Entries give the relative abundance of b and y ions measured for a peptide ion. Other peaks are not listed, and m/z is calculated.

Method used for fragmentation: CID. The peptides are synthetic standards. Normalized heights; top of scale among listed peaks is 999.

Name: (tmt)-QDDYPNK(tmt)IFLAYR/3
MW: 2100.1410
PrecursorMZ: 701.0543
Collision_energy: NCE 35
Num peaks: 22
358.229 59 b1
409.219 29 y3
473.256 220 b2
522.303 29 y4
570.361 29 y7(2+)
588.283 999 b3
627.382 29 y8(2+)
660.353 191 b7(2+)
669.372 147 y5
675.908 206 y9(2+)
716.895 162 b8(2+)
751.346 88 b4
757.440 970 y10(2+)
782.456 59 y6
790.430 206 b9(2+)
814.954 191 y11(2+)
846.972 191 b10(2+)
848.399 44 b5
872.467 147 y12(2+)
882.490 338 b11(2+)
962.442 15 b6
964.022 235 b12(2+)

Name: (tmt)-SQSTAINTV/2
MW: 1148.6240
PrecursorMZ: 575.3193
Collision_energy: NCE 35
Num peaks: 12
219.134 67 y2
317.202 13 b1
333.177 162 y3
445.261 27 b2
446.261 54 y4
517.298 999 y5
532.293 67 b3
633.341 40 b4
704.378 148 b5
705.378 54 y7
817.462 472 b6
931.505 175 b7

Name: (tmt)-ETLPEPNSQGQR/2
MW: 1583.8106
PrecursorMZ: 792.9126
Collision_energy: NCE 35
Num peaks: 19
359.213 200 b1
360.199 30 y3
460.260 410 b2
488.258 20 y4
506.744 10 y9(2+)
573.345 500 b3
575.290 50 y5
670.397 60 b4
689.333 10 y6
786.385 340 y7
799.440 170 b5
915.428 40 y8
1010.536 50 b7
1012.481 999 y9
1097.568 20 b8
1125.565 140 y10
1225.626 40 b9
1226.612 190 y11
1410.706 70 b11

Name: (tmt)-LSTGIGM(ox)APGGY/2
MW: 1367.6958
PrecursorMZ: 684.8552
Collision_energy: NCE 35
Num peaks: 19
239.103 10 y2
296.124 20 y3
343.254 20 b1
393.177 679 y4
430.286 20 b2
464.214 150 y5
531.334 20 b3
588.355 10 b4
611.249 20 y6
668.271 110 y7
701.440 130 b5
758.461 20 b6
781.355 10 y8
838.376 30 y9
905.496 200 b7
939.424 20 y10
976.534 999 b8
1026.456 20 y11
1130.608 10 b10

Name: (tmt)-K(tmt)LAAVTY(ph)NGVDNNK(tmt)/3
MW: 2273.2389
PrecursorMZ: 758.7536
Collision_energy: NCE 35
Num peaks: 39
294.218 50 b1(2+)
350.760 150 b2(2+)
360.198 20 y4(2+)
376.276 230 y1
386.278 400 b3(2+)
421.797 519 b4(2+)
471.331 789 b5(2+)
490.319 140 y2
495.264 20 y7(2+)
521.855 310 b6(2+)
587.428 140 b1
604.362 529 y3
616.779 20 y8(2+)
643.370 280 b7(2+)
667.303 60 y9(2+)
700.512 999 b2
716.837 90 y10(2+)
719.389 639 y4
728.902 290 b9(2+)
752.356 50 y11(2+)
771.549 80 b3
778.436 360 b10(2+)
787.874 40 y12(2+)
818.457 140 y5
835.950 649 b11(2+)
842.586 130 b4
844.416 30 y13(2+)
875.478 549 y6
892.971 120 b12(2+)
941.655 200 b5
949.992 150 b13(2+)
989.521 180 y7
1042.703 110 b6
1232.551 50 y8
1285.732 40 b7
1333.599 90 y9
1432.667 40 y10
1503.704 20 y11
1574.741 10 y12

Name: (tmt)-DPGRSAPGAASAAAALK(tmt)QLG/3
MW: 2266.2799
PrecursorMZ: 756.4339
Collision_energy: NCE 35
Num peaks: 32
345.197 270 b1
371.706 10 b5(2+)
519.780 30 b9(2+)
555.299 50 b10(2+)
598.815 90 b11(2+)
634.333 220 b12(2+)
650.893 539 y12(2+)
669.852 240 b13(2+)
674.440 190 y4
679.404 10 y13(2+)
705.370 370 b14(2+)
727.930 10 y14(2+)
740.889 350 b15(2+)
742.405 40 b5
787.524 140 y5
797.431 180 b16(2+)
813.442 20 b6
858.561 160 y6
910.494 20 b7
913.526 10 y18(2+)
929.598 150 y7
962.052 999 y19(2+)
967.516 20 b8
976.060 140 b17(2+)
1000.635 100 y8
1038.553 10 b9
1040.089 20 b18(2+)
1071.672 30 y9
1109.590 10 b10
1158.704 30 y10
1338.696 10 b13
1454.853 10 y14

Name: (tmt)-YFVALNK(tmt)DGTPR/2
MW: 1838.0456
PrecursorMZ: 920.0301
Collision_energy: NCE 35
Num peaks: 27
272.172 10 y2
393.234 100 b1
430.241 450 y4
540.302 170 b2
545.268 30 y5
600.849 20 y9(2+)
639.370 170 b3
650.383 20 y10(2+)
705.413 100 b8(2+)
710.407 130 b4
723.917 50 y11(2+)
733.924 10 b9(2+)
784.448 100 b10(2+)
823.492 100 b5
832.974 60 b11(2+)
902.526 130 y6
937.534 30 b6
1016.569 90 y7
1129.653 100 y8
1200.690 200 y9
1294.792 60 b7
1299.758 100 y10
1409.819 999 b8
1446.827 150 y11
1466.841 20 b9
1567.888 70 b10
1664.941 50 b11

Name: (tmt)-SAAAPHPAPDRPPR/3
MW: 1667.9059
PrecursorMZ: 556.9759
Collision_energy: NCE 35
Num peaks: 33
175.119 40 y1
263.166 609 y4(2+)
272.172 30 y2
317.202 60 b1
320.680 20 y5(2+)
369.224 599 y3
382.716 739 b6(2+)
388.239 30 b2
404.725 10 y7(2+)
431.243 150 b7(2+)
453.251 999 y8(2+)
459.276 140 b3
466.761 599 b8(2+)
515.288 30 b9(2+)
521.781 50 y9(2+)
525.326 390 y4
530.314 699 b4
570.307 70 y10(2+)
572.801 250 b10(2+)
605.826 40 y11(2+)
627.366 160 b5
640.353 10 y5
641.344 30 y12(2+)
650.852 200 b11(2+)
676.863 40 y13(2+)
699.378 10 b12(2+)
737.405 310 y6
747.904 130 b13(2+)
764.425 519 b6
808.442 40 y7
905.495 280 y8
932.515 30 b8
1144.595 180 b10

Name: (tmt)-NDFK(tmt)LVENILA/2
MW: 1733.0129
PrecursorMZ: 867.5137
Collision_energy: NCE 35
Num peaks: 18
344.213 10 b1
459.240 170 b2
538.829 100 b5(2+)
559.309 10 y5
588.363 270 b6(2+)
606.308 10 b3
638.397 210 y9(2+)
652.884 180 b7(2+)
695.911 40 y10(2+)
709.906 500 b8(2+)
766.448 999 b9(2+)
771.461 40 y7
822.990 430 b10(2+)
963.566 20 b4
1076.651 50 b5
1128.719 20 y8
1175.719 80 b6
1275.787 230 y9

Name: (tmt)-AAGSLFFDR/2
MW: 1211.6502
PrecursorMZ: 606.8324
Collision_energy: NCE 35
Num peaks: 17
175.119 140 y1
290.146 20 y2
301.207 150 b1
372.244 110 b2
421.214 30 y7(2+)
429.266 50 b3
437.214 40 y3
516.298 180 b4
584.283 90 y4
629.382 410 b5
697.367 40 y5
776.450 539 b6
784.399 50 y6
841.420 180 y7
912.457 320 y8
923.519 180 b7
1038.546 999 b8